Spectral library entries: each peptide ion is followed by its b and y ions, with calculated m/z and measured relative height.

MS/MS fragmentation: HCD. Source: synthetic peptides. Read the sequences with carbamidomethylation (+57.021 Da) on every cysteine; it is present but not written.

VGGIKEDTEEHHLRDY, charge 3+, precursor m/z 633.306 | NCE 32
157.097: 12 = b2
182.081: 40 = y1
214.119: 28 = b3
297.108: 11 = y2
327.203: 7 = b4
352.180: 26 = y5++
420.709: 35 = y6++
453.209: 18 = y3
485.230: 14 = y7++
566.293: 40 = y4
598.283: 9 = b11++
600.276: 100 = y9++
657.789: 12 = y10++
666.813: 5 = b12++
699.367: 12 = b7
703.352: 63 = y5
722.310: 35 = y11++
786.358: 53 = y12++
800.415: 4 = b8
801.405: 7 = b14++
840.411: 18 = y6
871.411: 7 = y14++
899.921: 19 = y15++
929.457: 5 = b9
969.454: 7 = y7
1058.500: 9 = b10
1098.496: 4 = y8

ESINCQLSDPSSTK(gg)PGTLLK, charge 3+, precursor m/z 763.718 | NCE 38
147.113: 13 = y1
217.082: 14 = b2
260.197: 11 = y2
330.166: 1 = b3
373.281: 5 = y3
435.774: 1 = y7++
444.209: 6 = b4
474.329: 4 = y4
531.350: 5 = y5
604.240: 5 = b5
621.856: 14 = y11++
628.403: 100 = y6
870.541: 9 = y7
971.588: 6 = y8
1058.620: 8 = y9
1145.652: 7 = y10
1242.705: 16 = y11
1357.732: 2 = y12
1444.764: 4 = y13

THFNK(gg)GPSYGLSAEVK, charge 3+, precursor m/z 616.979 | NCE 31
147.113: 21 = y1
239.114: 79 = b2
246.181: 33 = y2
352.203: 1 = y7++
371.685: 8 = b5++
375.224: 6 = y3
386.182: 23 = b3
400.196: 9 = b6++
433.735: 3 = y8++
446.261: 11 = y4
448.722: 8 = b7++
492.238: 12 = b8++
500.225: 15 = b4
525.777: 23 = y10++
533.293: 38 = y5
554.288: 3 = y11++
573.770: 6 = b9++
602.281: 5 = b10++
646.377: 22 = y6
658.823: 3 = b11++
675.357: 10 = y12++
702.339: 3 = b12++
703.398: 100 = y7
732.378: 4 = y13++
737.857: 3 = b13++
742.363: 17 = b5
799.385: 25 = b6
802.379: 2 = b14++
805.912: 9 = y14++
866.462: 50 = y8
953.494: 32 = y9
983.469: 5 = b8
1050.547: 25 = y10
1107.568: 21 = y11
1203.554: 2 = b10

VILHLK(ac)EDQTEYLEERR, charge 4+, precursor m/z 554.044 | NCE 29
166.114: 10 = y2++
175.119: 6 = y1
213.160: 14 = b2
230.635: 5 = y3++
331.220: 5 = y2
373.750: 1 = b6++
433.230: 11 = y6++
460.263: 2 = y3
463.303: 3 = b4
495.785: 2 = b8++
497.751: 14 = y7++
548.275: 36 = y8++
576.387: 2 = b5
584.292: 2 = y13+++
612.304: 23 = y9++
629.978: 72 = y14+++
667.673: 100 = y15+++
669.818: 24 = y10++
705.367: 57 = y16+++
734.339: 27 = y11++
746.492: 6 = b6
819.392: 33 = y12++
865.453: 3 = y6
875.535: 3 = b7
875.934: 73 = y13++
877.454: 6 = b14++
944.463: 14 = y14++